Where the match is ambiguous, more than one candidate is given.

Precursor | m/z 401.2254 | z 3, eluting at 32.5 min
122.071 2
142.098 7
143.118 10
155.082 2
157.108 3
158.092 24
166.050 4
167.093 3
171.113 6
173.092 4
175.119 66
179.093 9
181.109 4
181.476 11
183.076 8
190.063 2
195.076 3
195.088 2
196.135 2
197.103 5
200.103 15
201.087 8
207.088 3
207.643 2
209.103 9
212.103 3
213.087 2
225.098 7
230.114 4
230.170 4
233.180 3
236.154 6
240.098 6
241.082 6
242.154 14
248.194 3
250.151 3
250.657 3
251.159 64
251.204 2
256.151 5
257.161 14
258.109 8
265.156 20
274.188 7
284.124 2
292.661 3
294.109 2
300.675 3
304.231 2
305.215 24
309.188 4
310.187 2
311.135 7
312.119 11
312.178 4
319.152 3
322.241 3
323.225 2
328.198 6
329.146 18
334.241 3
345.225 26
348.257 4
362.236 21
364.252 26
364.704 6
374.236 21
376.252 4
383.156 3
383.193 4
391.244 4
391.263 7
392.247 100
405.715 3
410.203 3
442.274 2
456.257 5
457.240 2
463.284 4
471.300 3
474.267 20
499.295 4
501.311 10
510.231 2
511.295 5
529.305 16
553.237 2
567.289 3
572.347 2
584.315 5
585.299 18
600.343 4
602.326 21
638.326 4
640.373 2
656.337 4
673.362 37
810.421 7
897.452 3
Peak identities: int(AV-CO) (143.118), y_1-H2O (157.108), y_1-NH3 (158.092), int(AV) (171.113), int(EA-CO) (173.092), y_1 (175.119), int(HA-CO) (181.109), int(EA-H2O) (183.076), int(AQ) (200.103), int(EA) (201.087), int(HA) (209.103), int(QE-CO) (230.114), int(QE-H2O) (240.098), b_2-H2O++ (256.151), y_2-NH3 (257.161), int(QE) (258.109), b_2++ (265.156), y_2 (274.188), y_5-H2O++ (292.661), b_3++ (300.675), cleaved tag (305.215), int(AQE-H2O) (311.135), y_3-NH3 (328.198), int(AQE) (329.146), y_3 (345.225), a_1 (364.252), b_4++ (364.704), b_1 (392.247), y_7++ (405.715), y_4-H2O (456.257), y_4-NH3 (457.240), y_4 (474.267), a_2 (501.311), b_2-H2O (511.295), b_2 (529.305), a_3 (572.347), y_5-H2O (584.315), y_5-NH3 (585.299), b_3 (600.343), y_5 (602.326), y_6-NH3 (656.337), y_6 (673.362), y_7 (810.421)
Interpretation: (tmtpro)-SHAQEAVR
Assignment confidence: 99%
Formula: C44[13C]7H85N15[15N]2O16
Calculated monoisotopic mass: 1200.6536 Da
Matched intensity: 66%
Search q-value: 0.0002
Neutral mass: 1200.654 Da

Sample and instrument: The study covers Homo sapiens and Mus musculus. The sample: run type: fraction series; material: hippocampus; tmt channels: wild type and Crbn knockout mice (4 each); fraction: 10. Proteolytic enzyme: trypsin. The mass spectrometer used was Orbitrap Eclipse, with HCD as the fragmentation method.